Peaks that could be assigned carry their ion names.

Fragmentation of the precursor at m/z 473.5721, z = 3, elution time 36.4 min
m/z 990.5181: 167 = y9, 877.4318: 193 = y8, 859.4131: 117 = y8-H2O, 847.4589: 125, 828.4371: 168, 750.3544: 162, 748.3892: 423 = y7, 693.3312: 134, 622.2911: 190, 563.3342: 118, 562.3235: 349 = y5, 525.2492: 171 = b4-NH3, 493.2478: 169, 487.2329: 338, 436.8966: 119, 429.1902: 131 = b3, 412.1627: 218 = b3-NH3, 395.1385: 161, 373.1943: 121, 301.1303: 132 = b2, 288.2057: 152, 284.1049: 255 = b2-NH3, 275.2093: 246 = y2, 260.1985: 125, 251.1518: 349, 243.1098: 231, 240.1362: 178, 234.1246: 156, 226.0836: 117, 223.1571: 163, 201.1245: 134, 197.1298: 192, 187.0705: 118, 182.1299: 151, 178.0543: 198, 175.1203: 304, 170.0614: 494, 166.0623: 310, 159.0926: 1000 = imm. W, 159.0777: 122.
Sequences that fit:
  WNQLEGEGTEKK | high
Chemical formula: C61H95N17O22
Theoretical neutral mass: 1417.6838 Da
Share of listed intensity explained: 39%
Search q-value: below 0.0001
Protein match: Protein SGT1 homolog (101742272, A0A8R2AQA2)
Protein positions: 101-112
Order not fixed by the main ion series: W1-N2, G6-E7, G8-E10

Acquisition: Organism of origin: Bombyx mori. The sample: material: whole animal; time: egg, freshly laid (white); stage: egg. The peptides come from proteins digested with trypsin. Note that the data were acquired on Orbitrap Exploris 480 with HCD fragmentation.